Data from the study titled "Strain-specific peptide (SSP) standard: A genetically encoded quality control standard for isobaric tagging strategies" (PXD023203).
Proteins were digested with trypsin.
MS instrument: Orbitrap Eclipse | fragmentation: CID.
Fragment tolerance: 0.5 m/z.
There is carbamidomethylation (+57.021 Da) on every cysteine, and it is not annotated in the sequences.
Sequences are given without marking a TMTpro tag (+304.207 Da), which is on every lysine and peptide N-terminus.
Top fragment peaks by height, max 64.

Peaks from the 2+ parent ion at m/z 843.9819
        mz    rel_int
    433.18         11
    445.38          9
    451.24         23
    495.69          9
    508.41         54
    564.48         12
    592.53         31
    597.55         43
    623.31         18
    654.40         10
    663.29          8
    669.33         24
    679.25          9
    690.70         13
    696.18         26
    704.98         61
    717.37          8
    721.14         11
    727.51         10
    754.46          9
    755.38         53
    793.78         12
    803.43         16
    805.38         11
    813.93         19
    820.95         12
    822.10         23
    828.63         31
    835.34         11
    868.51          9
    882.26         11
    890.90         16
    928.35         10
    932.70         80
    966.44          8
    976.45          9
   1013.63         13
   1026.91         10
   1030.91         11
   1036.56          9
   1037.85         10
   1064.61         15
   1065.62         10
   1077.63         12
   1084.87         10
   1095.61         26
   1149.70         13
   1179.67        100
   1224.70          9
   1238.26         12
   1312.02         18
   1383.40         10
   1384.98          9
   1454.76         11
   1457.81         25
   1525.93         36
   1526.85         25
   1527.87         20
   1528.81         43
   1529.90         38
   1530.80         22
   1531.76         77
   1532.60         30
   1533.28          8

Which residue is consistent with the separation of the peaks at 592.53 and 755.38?
The interval measures 162.85 and matches tyrosine (Y), residue mass 163.06.

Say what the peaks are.
mz,ion
451.24,y1
508.41,y2
623.31,y3
932.70,y6
1095.61,y7
1224.70,y8
592.53,b3
755.38,b4
1064.61,b7
1179.67,b8
1077.63,y7-H2O
445.38,b2-H2O
564.48,a3
727.51,a4
1065.62,b7 isotope

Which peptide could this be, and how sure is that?
ASEYPLVDGK, almost certain